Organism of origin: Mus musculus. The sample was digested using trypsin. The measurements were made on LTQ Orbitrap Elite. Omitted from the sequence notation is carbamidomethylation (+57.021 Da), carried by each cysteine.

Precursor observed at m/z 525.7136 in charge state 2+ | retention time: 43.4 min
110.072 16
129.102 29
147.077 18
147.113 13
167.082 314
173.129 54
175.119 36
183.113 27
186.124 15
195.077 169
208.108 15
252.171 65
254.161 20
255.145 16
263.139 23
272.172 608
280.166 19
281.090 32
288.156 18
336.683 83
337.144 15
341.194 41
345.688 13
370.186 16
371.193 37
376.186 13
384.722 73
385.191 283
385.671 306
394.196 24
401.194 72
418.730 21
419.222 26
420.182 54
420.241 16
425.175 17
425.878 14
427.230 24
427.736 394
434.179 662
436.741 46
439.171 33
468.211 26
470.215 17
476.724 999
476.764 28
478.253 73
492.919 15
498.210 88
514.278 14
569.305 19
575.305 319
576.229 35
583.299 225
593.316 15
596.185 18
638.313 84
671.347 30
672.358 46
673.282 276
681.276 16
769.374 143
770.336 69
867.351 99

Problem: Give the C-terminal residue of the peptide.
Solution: That is arginine (R).

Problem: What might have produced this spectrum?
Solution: LS[Phospho]PPHS[Phospho]PR
Match confidence: 99%

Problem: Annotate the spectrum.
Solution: [(110.072, "immonium H"), (175.119, "y(1)"), (183.113, "b(2)-H3PO4"), (254.161, "y(2)-H2O"), (255.145, "y(2)-NH3"), (272.172, "y(2)"), (280.166, "b(3)-H3PO4"), (281.090, "b(2)"), (288.156, "y(5)-H3PO4(2+)"), (336.683, "y(6)-H3PO4(2+)"), (337.144, "y(5)(2+)"), (341.194, "y(3)-H3PO4"), (385.671, "y(6)(2+)"), (420.182, "y(7)-H3PO4(2+)"), (439.171, "y(3)"), (476.724, "precursor-H3PO4(2+)"), (478.253, "y(4)-H3PO4"), (514.278, "b(5)-H3PO4"), (575.305, "y(5)-H3PO4"), (576.229, "y(4)"), (672.358, "y(6)-H3PO4"), (673.282, "y(5)"), (681.276, "b(6)-H3PO4"), (770.336, "y(6)")]

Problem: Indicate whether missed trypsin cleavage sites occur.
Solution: No.

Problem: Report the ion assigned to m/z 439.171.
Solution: m/z 439.171 is due to y(3), that is, the last 3 residues (SPR), charge 1+.

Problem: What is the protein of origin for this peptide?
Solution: Rho guanine nucleotide exchange factor 2 (Arhgef2, Q60875), residues 954 to 961.